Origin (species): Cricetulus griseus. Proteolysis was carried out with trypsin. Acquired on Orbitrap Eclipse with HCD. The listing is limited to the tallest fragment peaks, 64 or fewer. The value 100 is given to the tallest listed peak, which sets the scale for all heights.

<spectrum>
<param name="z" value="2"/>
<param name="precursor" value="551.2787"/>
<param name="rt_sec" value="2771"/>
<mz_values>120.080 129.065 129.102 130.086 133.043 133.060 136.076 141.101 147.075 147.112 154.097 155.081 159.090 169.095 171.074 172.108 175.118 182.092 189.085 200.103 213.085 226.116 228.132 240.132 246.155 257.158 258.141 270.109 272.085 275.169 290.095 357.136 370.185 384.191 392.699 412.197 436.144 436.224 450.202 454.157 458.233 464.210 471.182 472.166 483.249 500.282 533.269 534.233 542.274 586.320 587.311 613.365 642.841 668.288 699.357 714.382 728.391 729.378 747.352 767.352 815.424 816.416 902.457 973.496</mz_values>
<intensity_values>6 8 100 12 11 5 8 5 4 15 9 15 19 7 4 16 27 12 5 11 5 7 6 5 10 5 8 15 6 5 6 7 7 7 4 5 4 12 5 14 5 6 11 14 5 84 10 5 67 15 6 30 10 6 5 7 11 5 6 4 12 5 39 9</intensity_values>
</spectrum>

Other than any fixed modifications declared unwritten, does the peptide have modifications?
None to report.

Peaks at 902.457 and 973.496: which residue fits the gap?
The interval measures 71.039 and matches alanine (A), residue mass 71.037.

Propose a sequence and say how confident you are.
QASSDIPLDR
Confidence: 99%

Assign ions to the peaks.
a2 = 172.108 | y1 = 175.118 | b2-H2O = 182.092 | b2 = 200.103 | b3-NH3 = 270.109 | internal SSD-H2O = 272.085 | internal SSD = 290.095 | b4-NH3 = 357.136 | b5-H2O = 471.182 | b5-NH3 = 472.166 | y4 = 500.282 | precursor-H2O²⁺ = 542.274 | y5 = 613.365 | y6 = 728.391 | y7 = 815.424 | y8 = 902.457 | y9 = 973.496

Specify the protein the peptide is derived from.
Large ribosomal subunit protein mL62 (Mrpl58, A0A9J7JY12), residues 67 to 76 (not unique: other genes encoding it, 1).

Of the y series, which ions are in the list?
y1, y4, y5, y6, y7, y8 and y9.

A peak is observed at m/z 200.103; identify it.
m/z 200.103 is b2: the first 2 residues (QA), charge 1+.